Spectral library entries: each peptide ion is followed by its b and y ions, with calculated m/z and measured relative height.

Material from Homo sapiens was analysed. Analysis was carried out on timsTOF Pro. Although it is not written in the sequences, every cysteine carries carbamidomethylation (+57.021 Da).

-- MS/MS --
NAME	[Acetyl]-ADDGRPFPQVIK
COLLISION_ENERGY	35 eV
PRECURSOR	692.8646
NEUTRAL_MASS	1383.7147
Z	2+
peak & Mass & Rel. Int. & ion \\
1 & 229.082 & 11 & b2 \\
2 & 260.197 & 46 & y2 \\
3 & 359.265 & 54 & y3 \\
4 & 487.324 & 27 & y4 \\
5 & 557.231 & 63 & b5 \\
6 & 584.377 & 23 & y5 \\
7 & 654.284 & 38 & b6 \\
8 & 731.445 & 37 & y6 \\
9 & 801.353 & 58 & b7 \\
10 & 828.498 & 71 & y7 \\
11 & 898.405 & 41 & b8 \\
12 & 984.599 & 42 & y8 \\
13 & 1026.464 & 100 & b9 \\
14 & 1125.532 & 36 & b10 \\
15 & 1238.616 & 10 & b11 \\

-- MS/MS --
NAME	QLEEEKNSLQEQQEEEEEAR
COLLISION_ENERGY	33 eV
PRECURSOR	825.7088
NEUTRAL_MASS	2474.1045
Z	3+
peak & Mass & Rel. Int. & ion \\
1 & 242.150 & 53 & b2 \\
2 & 246.156 & 56 & y2 \\
3 & 371.193 & 59 & b3 \\
4 & 375.199 & 56 & y3 \\
5 & 479.727 & 65 & b8^2 \\
6 & 500.235 & 39 & b4 \\
7 & 504.241 & 51 & y4 \\
8 & 510.217 & 50 & y8^2 \\
9 & 536.269 & 25 & b9^2 \\
10 & 574.247 & 70 & y9^2 \\
11 & 600.299 & 52 & b10^2 \\
12 & 629.278 & 22 & b5 \\
13 & 633.284 & 31 & y5 \\
14 & 638.768 & 57 & y10^2 \\
15 & 664.820 & 63 & b11^2 \\
16 & 702.797 & 50 & y11^2 \\
17 & 728.849 & 78 & b12^2 \\
18 & 757.373 & 34 & b6 \\
19 & 759.339 & 81 & y12^2 \\
20 & 762.326 & 52 & y6 \\
21 & 802.855 & 27 & y13^2 \\
22 & 857.400 & 23 & b14^2 \\
23 & 891.369 & 100 & y7 \\
24 & 921.921 & 70 & b15^2 \\
25 & 923.924 & 50 & y15^2 \\
26 & 958.448 & 31 & b8 \\
27 & 986.443 & 9 & b16^2 \\
28 & 988.446 & 29 & y16^2 \\
29 & 1019.428 & 70 & y8 \\
30 & 1050.964 & 46 & b17^2 \\
31 & 1052.967 & 49 & y17^2 \\
32 & 1071.532 & 19 & b9 \\
33 & 1117.488 & 53 & y18^2 \\
34 & 1147.486 & 30 & y9 \\
35 & 1151.004 & 32 & b19^2 \\
36 & 1174.030 & 54 & y19^2 \\
37 & 1199.590 & 36 & b10 \\
38 & 1276.529 & 9 & y10 \\

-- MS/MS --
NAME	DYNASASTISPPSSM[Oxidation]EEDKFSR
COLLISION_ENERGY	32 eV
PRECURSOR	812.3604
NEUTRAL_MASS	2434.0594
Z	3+
peak & Mass & Rel. Int. & ion \\
1 & 279.098 & 52 & b2 \\
2 & 393.140 & 73 & b3 \\
3 & 464.178 & 78 & b4 \\
4 & 537.314 & 16 & y4 \\
5 & 551.210 & 50 & b5 \\
6 & 616.267 & 38 & y10^2 \\
7 & 622.247 & 31 & b6 \\
8 & 652.341 & 27 & y5 \\
9 & 664.793 & 52 & y11^2 \\
10 & 709.279 & 38 & b7 \\
11 & 713.319 & 77 & y12^2 \\
12 & 756.835 & 100 & y13^2 \\
13 & 781.384 & 48 & y6 \\
14 & 810.326 & 13 & b8 \\
15 & 813.377 & 56 & y14^2 \\
16 & 863.901 & 27 & y15^2 \\
17 & 907.417 & 62 & y16^2 \\
18 & 942.936 & 73 & y17^2 \\
19 & 986.452 & 44 & y18^2 \\
20 & 1010.443 & 31 & b10 \\
21 & 1021.970 & 48 & y19^2 \\
22 & 1078.992 & 25 & y20^2 \\
23 & 1144.494 & 31 & y9 \\
24 & 1328.579 & 14 & y11 \\
25 & 1425.631 & 43 & y12 \\
26 & 1512.663 & 6 & y13 \\

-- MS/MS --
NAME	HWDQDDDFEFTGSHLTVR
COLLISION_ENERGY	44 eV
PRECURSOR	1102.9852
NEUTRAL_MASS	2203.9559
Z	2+
peak & Mass & Rel. Int. & ion \\
1 & 324.146 & 63 & b2 \\
2 & 375.235 & 48 & y3 \\
3 & 439.172 & 100 & b3 \\
4 & 488.319 & 95 & y4 \\
5 & 567.231 & 60 & b4 \\
6 & 682.258 & 75 & b5 \\
7 & 712.410 & 11 & y6 \\
8 & 769.432 & 11 & y7 \\
9 & 797.285 & 44 & b6 \\
10 & 870.479 & 28 & y8 \\
11 & 912.312 & 14 & b7 \\
12 & 1059.380 & 27 & b8 \\
13 & 1188.423 & 35 & b9 \\
14 & 1293.659 & 22 & y11 \\
15 & 1408.686 & 52 & y12 \\
16 & 1523.713 & 46 & y13 \\

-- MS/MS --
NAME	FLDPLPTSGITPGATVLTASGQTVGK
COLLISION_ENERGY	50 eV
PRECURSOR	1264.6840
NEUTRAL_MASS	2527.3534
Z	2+
peak & Mass & Rel. Int. & ion \\
1 & 261.160 & 25 & b2 \\
2 & 303.203 & 39 & y3 \\
3 & 376.187 & 68 & b3 \\
4 & 404.250 & 68 & y4 \\
5 & 473.239 & 69 & b4 \\
6 & 586.324 & 52 & b5 \\
7 & 676.362 & 48 & y7 \\
8 & 747.400 & 9 & y8 \\
9 & 784.424 & 58 & b7 \\
10 & 848.447 & 50 & y9 \\
11 & 871.456 & 23 & b8 \\
12 & 928.477 & 23 & b9 \\
13 & 961.531 & 100 & y10 \\
14 & 1041.562 & 44 & b10 \\
15 & 1142.609 & 55 & b11 \\
16 & 1161.647 & 10 & y12 \\
17 & 1232.684 & 40 & y13 \\
18 & 1367.721 & 37 & b14 \\
19 & 1386.759 & 10 & y15 \\
20 & 1567.837 & 25 & b16 \\

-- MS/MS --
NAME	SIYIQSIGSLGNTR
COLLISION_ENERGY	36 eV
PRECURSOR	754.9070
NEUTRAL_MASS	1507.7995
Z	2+
peak & Mass & Rel. Int. & ion \\
1 & 276.167 & 18 & y2 \\
2 & 364.187 & 24 & b3 \\
3 & 390.210 & 23 & y3 \\
4 & 447.231 & 19 & y4 \\
5 & 477.271 & 39 & b4 \\
6 & 560.315 & 12 & y5 \\
7 & 605.329 & 8 & b5 \\
8 & 647.347 & 19 & y6 \\
9 & 692.361 & 8 & b6 \\
10 & 704.369 & 100 & y7 \\
11 & 817.453 & 17 & y8 \\
12 & 862.467 & 13 & b8 \\
13 & 904.485 & 37 & y9 \\
14 & 1032.543 & 16 & y10 \\
15 & 1145.627 & 16 & y11 \\
16 & 1308.691 & 16 & y12 \\

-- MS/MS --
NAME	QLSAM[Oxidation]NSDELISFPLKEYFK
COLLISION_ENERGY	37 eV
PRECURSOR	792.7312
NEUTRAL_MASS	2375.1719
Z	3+
peak & Mass & Rel. Int. & ion \\
1 & 242.150 & 36 & b2 \\
2 & 294.181 & 45 & y2 \\
3 & 329.182 & 29 & b3 \\
4 & 457.245 & 57 & y3 \\
5 & 462.763 & 100 & y7^2 \\
6 & 536.297 & 53 & y8^2 \\
7 & 579.813 & 53 & y9^2 \\
8 & 586.287 & 46 & y4 \\
9 & 636.355 & 28 & y10^2 \\
10 & 661.297 & 17 & b6 \\
11 & 714.382 & 18 & y5 \\
12 & 757.419 & 22 & y12^2 \\
13 & 858.448 & 32 & y14^2 \\
14 & 915.470 & 34 & y15^2 \\
15 & 924.519 & 57 & y7 \\
16 & 988.987 & 36 & y16^2 \\
17 & 992.399 & 7 & b9 \\
18 & 1024.506 & 51 & y17^2 \\
19 & 1068.022 & 44 & y18^2 \\
20 & 1071.587 & 29 & y8 \\
21 & 1105.483 & 9 & b10 \\
22 & 1124.564 & 30 & y19^2 \\
23 & 1158.619 & 32 & y9 \\
24 & 1271.703 & 19 & y10 \\
25 & 1628.857 & 16 & y13 \\

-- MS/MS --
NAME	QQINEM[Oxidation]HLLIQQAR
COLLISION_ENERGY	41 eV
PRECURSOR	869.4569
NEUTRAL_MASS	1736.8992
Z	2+
peak & Mass & Rel. Int. & ion \\
1 & 257.124 & 44 & b2 \\
2 & 370.208 & 51 & b3 \\
3 & 374.215 & 36 & y3 \\
4 & 502.273 & 100 & y4 \\
5 & 613.294 & 53 & b5 \\
6 & 615.357 & 33 & y5 \\
7 & 728.441 & 70 & y6 \\
8 & 760.329 & 19 & b6 \\
9 & 841.525 & 7 & y7 \\
10 & 978.584 & 44 & y8 \\
11 & 1123.556 & 15 & b9 \\
12 & 1236.641 & 45 & b10 \\
13 & 1254.662 & 21 & y10 \\
14 & 1368.705 & 17 & y11 \\

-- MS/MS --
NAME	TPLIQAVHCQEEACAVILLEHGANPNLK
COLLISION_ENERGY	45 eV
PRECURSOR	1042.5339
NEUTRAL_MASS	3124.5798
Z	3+
peak & Mass & Rel. Int. & ion \\
1 & 312.192 & 56 & b3 \\
2 & 471.293 & 47 & y4 \\
3 & 553.334 & 42 & b5 \\
4 & 574.798 & 63 & b10^2 \\
5 & 585.336 & 44 & y5 \\
6 & 603.336 & 52 & y11^2 \\
7 & 624.372 & 52 & b6 \\
8 & 656.373 & 30 & y6 \\
9 & 703.840 & 60 & b12^2 \\
10 & 709.412 & 40 & y13^2 \\
11 & 713.394 & 42 & y7 \\
12 & 723.440 & 66 & b7 \\
13 & 739.359 & 59 & b13^2 \\
14 & 819.374 & 54 & b14^2 \\
15 & 824.946 & 9 & y15^2 \\
16 & 850.453 & 49 & y8 \\
17 & 854.893 & 55 & b15^2 \\
18 & 960.969 & 42 & b17^2 \\
19 & 979.496 & 9 & y9 \\
20 & 989.507 & 56 & y18^2 \\
21 & 1017.511 & 9 & b18^2 \\
22 & 1053.536 & 9 & y19^2 \\
23 & 1092.580 & 17 & y10 \\
24 & 1138.574 & 49 & b20^2 \\
25 & 1205.664 & 10 & y11 \\
26 & 1207.104 & 100 & b21^2 \\
27 & 1251.615 & 53 & y22^2 \\
28 & 1271.133 & 9 & b23^2 \\
29 & 1318.748 & 53 & y12 \\
30 & 1351.163 & 89 & y24^2 \\
31 & 1417.816 & 53 & y13 \\

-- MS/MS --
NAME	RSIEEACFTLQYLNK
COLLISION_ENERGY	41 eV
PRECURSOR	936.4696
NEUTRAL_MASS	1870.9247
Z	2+
peak & Mass & Rel. Int. & ion \\
1 & 261.156 & 56 & y2 \\
2 & 357.224 & 82 & b3 \\
3 & 374.240 & 58 & y3 \\
4 & 486.267 & 100 & b4 \\
5 & 537.303 & 55 & y4 \\
6 & 615.310 & 46 & b5 \\
7 & 665.362 & 96 & y5 \\
8 & 686.347 & 77 & b6 \\
9 & 846.377 & 31 & b7 \\
10 & 879.493 & 96 & y7 \\
11 & 993.446 & 56 & b8 \\
12 & 1026.562 & 26 & y8 \\
13 & 1094.494 & 55 & b9 \\
14 & 1186.593 & 30 & y9 \\
15 & 1207.578 & 35 & b10 \\
16 & 1335.636 & 27 & b11 \\
17 & 1498.699 & 25 & b12 \\